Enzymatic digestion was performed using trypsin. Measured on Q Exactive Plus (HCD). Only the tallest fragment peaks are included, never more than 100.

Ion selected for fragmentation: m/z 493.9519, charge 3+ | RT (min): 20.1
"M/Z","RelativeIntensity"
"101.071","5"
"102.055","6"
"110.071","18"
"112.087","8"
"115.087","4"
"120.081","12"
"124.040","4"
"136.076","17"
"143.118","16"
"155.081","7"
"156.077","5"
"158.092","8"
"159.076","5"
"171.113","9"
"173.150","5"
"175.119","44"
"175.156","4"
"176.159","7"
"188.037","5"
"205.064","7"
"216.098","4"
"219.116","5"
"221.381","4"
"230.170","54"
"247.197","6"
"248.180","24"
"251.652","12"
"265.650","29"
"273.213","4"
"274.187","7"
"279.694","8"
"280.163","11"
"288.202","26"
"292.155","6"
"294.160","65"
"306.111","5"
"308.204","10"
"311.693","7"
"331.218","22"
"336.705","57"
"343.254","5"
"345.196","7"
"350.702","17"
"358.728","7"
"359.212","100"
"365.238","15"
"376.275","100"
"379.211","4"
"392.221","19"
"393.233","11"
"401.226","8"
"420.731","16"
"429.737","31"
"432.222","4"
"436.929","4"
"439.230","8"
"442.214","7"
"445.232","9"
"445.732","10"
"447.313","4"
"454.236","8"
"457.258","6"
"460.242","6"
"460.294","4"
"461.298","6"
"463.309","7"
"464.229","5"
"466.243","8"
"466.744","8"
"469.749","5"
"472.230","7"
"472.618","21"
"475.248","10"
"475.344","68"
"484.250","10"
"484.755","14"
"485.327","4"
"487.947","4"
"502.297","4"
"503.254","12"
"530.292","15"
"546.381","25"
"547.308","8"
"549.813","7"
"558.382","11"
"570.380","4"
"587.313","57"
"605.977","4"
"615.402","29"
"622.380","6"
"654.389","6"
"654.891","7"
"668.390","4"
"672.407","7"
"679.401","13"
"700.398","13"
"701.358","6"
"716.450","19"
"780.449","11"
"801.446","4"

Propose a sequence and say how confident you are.
[TMT6plex]-YHGITGM[Oxidation]VK[TMT6plex]
Certainty: 0.99
Competing matches: nothing close

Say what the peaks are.
y1	376.28
y2	475.34
y3	622.38
y3²⁺	311.69
y4	679.40
y5	780.45
b1	393.23
b2	530.29
b2²⁺	265.65
b3	587.31
b3²⁺	294.16
b4	700.40
b4²⁺	350.70
b5	801.45
b5²⁺	401.23
b6²⁺	429.74
b7²⁺	503.25
y3-CH4SO	558.38
y3-CH4SO²⁺	279.69
y4-CH4SO	615.40
y5-CH4SO	716.45
b5-H2O²⁺	392.22
b6-H2O²⁺	420.73
a1	365.24
a2	502.30
a4	672.41
p-CH4SO³⁺	472.62
p-H2O³⁺	487.95
int(TGM[Oxidation])	306.11
imm. H	110.07
imm. Y	136.08
intact tag	230.17

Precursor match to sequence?
Compared with the calculated m/z (493.9513), the error amounts to +1.2 ppm.